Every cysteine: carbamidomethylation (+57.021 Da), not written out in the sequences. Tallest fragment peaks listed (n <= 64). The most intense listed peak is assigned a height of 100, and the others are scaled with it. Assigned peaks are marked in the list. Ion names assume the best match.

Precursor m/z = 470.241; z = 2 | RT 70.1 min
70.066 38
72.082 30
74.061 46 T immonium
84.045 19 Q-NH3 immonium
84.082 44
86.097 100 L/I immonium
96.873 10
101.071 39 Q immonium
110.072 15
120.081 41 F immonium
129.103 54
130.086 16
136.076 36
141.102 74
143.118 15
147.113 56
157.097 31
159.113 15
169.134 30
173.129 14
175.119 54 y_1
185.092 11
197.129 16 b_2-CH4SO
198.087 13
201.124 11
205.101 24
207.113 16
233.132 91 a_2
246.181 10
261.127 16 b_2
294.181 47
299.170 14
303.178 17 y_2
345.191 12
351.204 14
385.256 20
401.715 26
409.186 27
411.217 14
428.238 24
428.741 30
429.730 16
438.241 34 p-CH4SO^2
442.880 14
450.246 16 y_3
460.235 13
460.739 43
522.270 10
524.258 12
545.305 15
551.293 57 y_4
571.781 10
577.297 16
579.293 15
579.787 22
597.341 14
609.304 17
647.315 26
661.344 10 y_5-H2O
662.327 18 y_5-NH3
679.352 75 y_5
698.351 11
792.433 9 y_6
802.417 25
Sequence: M(+15.99)LQTFQR
P(correct): 99%
PTMs: oxidation on M1
Monoisotopic mass: 938.4644 Da
Matched intensity: 38%
Precursor neutral mass: 938.467 Da

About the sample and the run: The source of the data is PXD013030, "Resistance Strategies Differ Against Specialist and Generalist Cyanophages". The sample: organism: Synechococcus; treatment: cyanophage infection. Enzyme used for proteolysis: trypsin. Setup: Q Exactive, HCD.